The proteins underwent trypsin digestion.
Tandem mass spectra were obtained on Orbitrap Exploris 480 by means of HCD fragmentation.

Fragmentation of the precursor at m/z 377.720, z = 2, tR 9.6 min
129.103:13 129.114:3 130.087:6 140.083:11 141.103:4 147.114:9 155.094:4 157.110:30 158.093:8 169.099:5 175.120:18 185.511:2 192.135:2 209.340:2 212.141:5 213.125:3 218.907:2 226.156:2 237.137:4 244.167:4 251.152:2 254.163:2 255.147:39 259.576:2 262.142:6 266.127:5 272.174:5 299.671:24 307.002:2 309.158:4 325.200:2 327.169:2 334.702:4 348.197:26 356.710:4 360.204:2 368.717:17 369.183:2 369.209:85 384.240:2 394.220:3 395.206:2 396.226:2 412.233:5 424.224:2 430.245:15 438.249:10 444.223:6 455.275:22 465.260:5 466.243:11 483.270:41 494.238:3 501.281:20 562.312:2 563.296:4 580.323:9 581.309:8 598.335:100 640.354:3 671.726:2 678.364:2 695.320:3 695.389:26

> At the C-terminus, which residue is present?
Arginine [R].

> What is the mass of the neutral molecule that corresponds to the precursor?
753.425 Da = 2 × (m/z − 1.00728).

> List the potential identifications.
* RPASAPR (99%)

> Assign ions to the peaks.
129.114 is a1+, 141.103 is internal PA-CO, 157.110 is y1-H2O+, 158.093 is y1-NH3+, 169.099 is internal PA, 175.120 is y1+, 237.137 is b2-NH3+, 254.163 is b2+, 255.147 is y2-NH3+, 272.174 is y2+, 299.671 is y6++, 325.200 is b3+, 327.169 is internal PASA, 368.717 is p-H2O++, 369.209 is p-NH3++, 384.240 is a4+, 394.220 is b4-H2O+, 395.206 is b4-NH3+, 412.233 is b4+, 424.224 is internal PASAP, 430.245 is y4+, 455.275 is a5+, 465.260 is b5-H2O+, 466.243 is b5-NH3+, 483.270 is b5+, 501.281 is y5+, 562.312 is b6-H2O+, 563.296 is b6-NH3+, 580.323 is b6+, 581.309 is y6-NH3+, 598.335 is y6+

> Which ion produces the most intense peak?
The identity of the m/z 598.335 peak is y6+: the last 6 residues (PASAPR), charge 1+.